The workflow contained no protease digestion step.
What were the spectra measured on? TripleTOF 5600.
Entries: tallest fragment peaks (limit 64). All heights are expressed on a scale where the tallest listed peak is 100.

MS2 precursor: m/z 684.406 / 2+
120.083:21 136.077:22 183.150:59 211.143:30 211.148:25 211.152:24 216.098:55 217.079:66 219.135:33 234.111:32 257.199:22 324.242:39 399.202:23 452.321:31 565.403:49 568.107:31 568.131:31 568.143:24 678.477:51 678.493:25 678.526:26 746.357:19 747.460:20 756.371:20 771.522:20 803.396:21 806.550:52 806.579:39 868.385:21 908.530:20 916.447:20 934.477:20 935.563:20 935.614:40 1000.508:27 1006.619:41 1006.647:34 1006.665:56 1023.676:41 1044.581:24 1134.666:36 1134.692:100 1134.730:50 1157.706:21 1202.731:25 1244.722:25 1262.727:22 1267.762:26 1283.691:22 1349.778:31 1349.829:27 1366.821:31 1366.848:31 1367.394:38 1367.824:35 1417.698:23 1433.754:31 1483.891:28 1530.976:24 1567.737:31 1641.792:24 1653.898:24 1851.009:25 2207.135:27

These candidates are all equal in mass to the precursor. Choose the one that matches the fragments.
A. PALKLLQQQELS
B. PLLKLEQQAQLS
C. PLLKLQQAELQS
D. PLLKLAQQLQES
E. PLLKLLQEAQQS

E, i.e. PLLKLLQEAQQS. A count of matched b and y ions gives 2 for A, 8 for B, 9 for C, 7 for D and 13 for E.

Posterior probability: 0.99
Peak annotations:
b10: 1134.692
y2-NH3: 217.079
a2: 183.150
y2-H2O: 216.098
b7: 806.550
b5: 565.403
b9: 1006.619
b8: 935.614
y2: 234.111
b4: 452.321
b2: 211.143
b6: 678.493
b11-H2O: 1244.722
y9: 1044.581
b11: 1262.727
y7: 803.396
y8: 916.447